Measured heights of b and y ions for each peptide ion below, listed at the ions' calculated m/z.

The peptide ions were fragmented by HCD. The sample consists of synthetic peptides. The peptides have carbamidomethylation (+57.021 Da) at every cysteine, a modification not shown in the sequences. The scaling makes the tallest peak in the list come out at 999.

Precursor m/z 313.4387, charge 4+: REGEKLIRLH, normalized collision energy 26
156.077   999 y1
260.513   60 y6+++
269.161   60 y2
269.677   150 y4++
286.151   380 b2
322.535   360 y8+++
326.219   500 y5++
328.198   230 b8+++
343.172   460 b3
365.893   50 b9+++
390.266   200 y6++
425.262   240 y3
472.215   320 b4
483.298   50 y8++
538.346   340 y4
651.430   200 y5

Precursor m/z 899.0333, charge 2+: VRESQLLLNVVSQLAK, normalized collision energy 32
147.113   290 y1
218.150   549 y2
256.177   60 b2
331.234   340 y3
385.219   30 b3
459.293   140 y4
470.285   180 b8++
472.251   40 b4
527.306   629 b9++
546.325   549 y5
576.840   999 b10++
600.310   110 b5
626.375   220 b11++
645.393   230 y6
669.891   120 b12++
713.394   240 b6
733.920   90 b13++
744.461   80 y7
790.462   170 b14++
825.981   30 b15++
826.478   509 b7
849.499   40 y15++
858.504   180 y8
939.562   460 b8
971.588   130 y9
1053.605   500 b9
1084.672   90 y10
1152.674   539 b10
1197.757   50 y11
1251.742   539 b11
1325.815   20 y12
1338.774   230 b12
1412.847   30 y13
1466.833   340 b13
1541.890   40 y14
1579.917   240 b14
1650.954   170 b15

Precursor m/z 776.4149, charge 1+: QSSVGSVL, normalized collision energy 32
216.098   999 b2
231.170   266 y2
303.130   478 b3
318.202   32 y3
375.224   96 y4
402.198   266 b4
459.220   223 b5
474.292   128 y5
546.252   202 b6
561.324   64 y6
645.320   170 b7

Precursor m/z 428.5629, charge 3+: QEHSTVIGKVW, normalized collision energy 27
205.097   290 y1
292.127   120 b5++
301.687   190 y5++
304.166   240 y2
351.221   20 y6++
395.167   70 b3
432.261   70 y3
482.199   40 b4
489.282   999 y4
513.790   20 y9++
540.296   30 b10++
583.247   250 b5
602.366   589 y5
682.315   290 b6
701.434   70 y6

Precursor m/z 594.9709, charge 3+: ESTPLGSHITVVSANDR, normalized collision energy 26
175.119   50 y1
217.082   50 b2
281.633   30 y5++
331.167   60 y6++
404.189   50 y3
475.226   140 y4
556.296   40 y10++
562.258   490 y5
585.288   30 b6
599.812   40 y11++
628.323   290 y12++
661.326   320 y6
684.865   170 y13++
733.392   999 y14++
760.395   130 y7
783.915   170 y15++
827.431   40 y16++
861.442   220 y8
974.527   60 y9

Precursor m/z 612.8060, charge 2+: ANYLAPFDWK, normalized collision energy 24
147.113   30 y1
186.087   539 b2
333.192   110 y2
349.151   529 b3
382.192   10 y6++
448.219   30 y3
462.235   160 b4
520.266   60 y8++
533.272   140 b5
595.287   60 y4
692.340   849 y5
763.377   999 y6
876.461   559 y7
1039.525   390 y8